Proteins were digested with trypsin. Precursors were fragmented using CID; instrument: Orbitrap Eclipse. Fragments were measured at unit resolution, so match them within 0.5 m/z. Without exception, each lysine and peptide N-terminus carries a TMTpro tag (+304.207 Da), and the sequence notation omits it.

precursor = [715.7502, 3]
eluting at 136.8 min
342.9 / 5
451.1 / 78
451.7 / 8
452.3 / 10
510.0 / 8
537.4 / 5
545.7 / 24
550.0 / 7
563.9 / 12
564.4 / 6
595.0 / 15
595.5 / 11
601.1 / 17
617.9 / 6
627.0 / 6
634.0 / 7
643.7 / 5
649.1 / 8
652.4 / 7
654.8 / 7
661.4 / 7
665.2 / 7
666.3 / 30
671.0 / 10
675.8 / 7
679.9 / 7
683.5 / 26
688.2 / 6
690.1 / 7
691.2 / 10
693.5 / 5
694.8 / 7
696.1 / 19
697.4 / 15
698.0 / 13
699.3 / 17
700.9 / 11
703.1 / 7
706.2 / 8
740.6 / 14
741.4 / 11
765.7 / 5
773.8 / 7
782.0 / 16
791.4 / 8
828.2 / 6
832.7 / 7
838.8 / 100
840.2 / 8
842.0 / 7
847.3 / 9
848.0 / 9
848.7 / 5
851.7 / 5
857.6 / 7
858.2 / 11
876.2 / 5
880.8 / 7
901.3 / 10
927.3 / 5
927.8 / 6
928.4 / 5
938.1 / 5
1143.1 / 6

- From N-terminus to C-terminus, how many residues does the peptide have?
  15 residues.

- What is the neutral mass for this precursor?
  In daltons, 2144.229, from (m/z − 1.00728) × 3.

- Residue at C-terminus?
  Lysine, i.e. K.

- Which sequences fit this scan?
  1. ASEGGTIVAVQYTIK [almost certain]

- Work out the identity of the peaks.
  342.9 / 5 none
451.1 / 78 y1+
451.7 / 8 none
452.3 / 10 none
510.0 / 8 none
537.4 / 5 none
545.7 / 24 b9++
550.0 / 7 none
563.9 / 12 y7++
564.4 / 6 none
595.0 / 15 none
595.5 / 11 b10++
601.1 / 17 none
617.9 / 6 none
627.0 / 6 none
634.0 / 7 none
643.7 / 5 none
649.1 / 8 none
652.4 / 7 none
654.8 / 7 none
661.4 / 7 none
665.2 / 7 none
666.3 / 30 none
671.0 / 10 none
675.8 / 7 none
679.9 / 7 none
683.5 / 26 none
688.2 / 6 none
690.1 / 7 none
691.2 / 10 none
693.5 / 5 none
694.8 / 7 none
696.1 / 19 none
697.4 / 15 none
698.0 / 13 none
699.3 / 17 none
700.9 / 11 none
703.1 / 7 none
706.2 / 8 b5+
740.6 / 14 none
741.4 / 11 none
765.7 / 5 none
773.8 / 7 none
782.0 / 16 none
791.4 / 8 b13++
828.2 / 6 none
832.7 / 7 none
838.8 / 100 b14-H2O++
840.2 / 8 none
842.0 / 7 y13++
847.3 / 9 none
848.0 / 9 b14++
848.7 / 5 none
851.7 / 5 none
857.6 / 7 none
858.2 / 11 none
876.2 / 5 none
880.8 / 7 none
901.3 / 10 none
927.3 / 5 none
927.8 / 6 none
928.4 / 5 none
938.1 / 5 none
1143.1 / 6 none

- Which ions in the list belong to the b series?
  b5, b9, b10, b13 and b14.

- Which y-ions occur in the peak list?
  y1, y7 and y13.

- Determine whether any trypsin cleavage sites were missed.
  None present.

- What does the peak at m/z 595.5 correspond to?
  The peak at m/z 595.5 comes from b10++, that is, the first 10 residues (ASEGGTIVAV), charge 2+.